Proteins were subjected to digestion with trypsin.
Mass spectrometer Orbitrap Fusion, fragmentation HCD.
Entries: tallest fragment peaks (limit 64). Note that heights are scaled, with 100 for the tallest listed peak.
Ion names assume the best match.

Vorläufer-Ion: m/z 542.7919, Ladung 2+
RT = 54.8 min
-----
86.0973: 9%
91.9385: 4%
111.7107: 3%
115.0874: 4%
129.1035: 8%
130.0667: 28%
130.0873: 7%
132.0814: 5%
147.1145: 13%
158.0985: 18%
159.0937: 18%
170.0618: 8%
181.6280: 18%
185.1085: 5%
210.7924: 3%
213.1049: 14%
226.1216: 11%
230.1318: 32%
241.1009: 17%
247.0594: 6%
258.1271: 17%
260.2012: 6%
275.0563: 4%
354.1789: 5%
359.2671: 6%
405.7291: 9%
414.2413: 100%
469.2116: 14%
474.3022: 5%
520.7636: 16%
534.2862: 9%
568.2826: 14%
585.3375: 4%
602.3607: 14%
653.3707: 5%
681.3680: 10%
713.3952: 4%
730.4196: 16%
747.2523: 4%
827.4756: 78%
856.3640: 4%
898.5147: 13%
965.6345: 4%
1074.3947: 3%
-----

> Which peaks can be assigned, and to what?
147.1145 y1, 260.2012 y2, 359.2671 y3, 474.3022 y4, 602.3607 y5, 730.4196 y6, 827.4756 y7, 414.2413 y7^2, 898.5147 y8, 258.1271 b2, 129.1035 y1-H2O, 130.0873 y1-NH3, 585.3375 y5-NH3, 713.3952 y6-NH3, 405.7291 y7-NH3^2, 230.1318 a2, 534.2862 prec-NH3^2, 226.1216 internal PQ, 469.2116 internal PQQD, 568.2826 internal PQQDV, 681.3680 internal PQQDVL, 86.0973 L/I immonium, 159.0937 W immonium

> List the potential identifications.
  WAPQQDVLK - confident

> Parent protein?
UDP-glycosyltransferase 76C5 (UGT76C5, Q9FI97), residues 335 to 343 (other genes whose proteins hold it: 3).